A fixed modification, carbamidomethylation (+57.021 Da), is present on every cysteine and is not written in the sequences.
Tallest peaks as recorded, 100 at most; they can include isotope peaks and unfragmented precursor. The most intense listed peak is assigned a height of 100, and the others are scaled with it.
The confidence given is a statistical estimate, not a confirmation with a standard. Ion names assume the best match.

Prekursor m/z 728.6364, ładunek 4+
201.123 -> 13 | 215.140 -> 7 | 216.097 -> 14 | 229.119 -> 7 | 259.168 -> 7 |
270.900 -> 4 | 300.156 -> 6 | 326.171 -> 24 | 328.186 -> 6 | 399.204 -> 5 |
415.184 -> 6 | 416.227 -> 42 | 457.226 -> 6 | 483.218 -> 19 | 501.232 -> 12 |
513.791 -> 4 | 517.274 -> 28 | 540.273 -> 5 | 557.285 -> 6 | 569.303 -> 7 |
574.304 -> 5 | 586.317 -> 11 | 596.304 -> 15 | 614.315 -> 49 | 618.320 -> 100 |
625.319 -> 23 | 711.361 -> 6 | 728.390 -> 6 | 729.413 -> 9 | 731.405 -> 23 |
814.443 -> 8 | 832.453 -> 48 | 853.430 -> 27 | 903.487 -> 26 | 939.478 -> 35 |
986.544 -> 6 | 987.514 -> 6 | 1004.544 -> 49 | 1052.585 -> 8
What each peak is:
618.320	y6
1004.544	y10
614.315	b7
832.453	y8
416.227	y4
939.478	b10
517.274	y5
903.487	y9
326.171	DIP internal
731.405	y7
625.319	PLDIGE internal
483.218	b6-H2O
596.304	b7-H2O
216.097	SQ internal
201.123	LS internal
501.232	b6
586.317	a7
814.443	y8-H2O
215.140	LT internal
229.119	DI internal
300.156	ADI internal
711.361	b8
415.184	DIGE internal
987.514	y10-NH3
399.204	y4-NH3
First choice: VGSAADIPLDIGELDLSQLTATLTTPSGR (confidence 90%)
Mods: none; Mass error: -0.7 ppm; Matched intensity: 85%; Bonds covered: 11 of 28; Protein match: Filamin-A isoform X1 (flna, A0A8M3AYA1); Location: 1871-1899; Measured neutral mass: 2910.516 Da

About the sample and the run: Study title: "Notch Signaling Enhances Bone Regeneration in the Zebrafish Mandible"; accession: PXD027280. The material is from Danio rerio. Proteins were proteolysed with trypsin. The mass spectrometer was Q Exactive HF. The software merged each recognised isotope cluster into one peak at charge 1.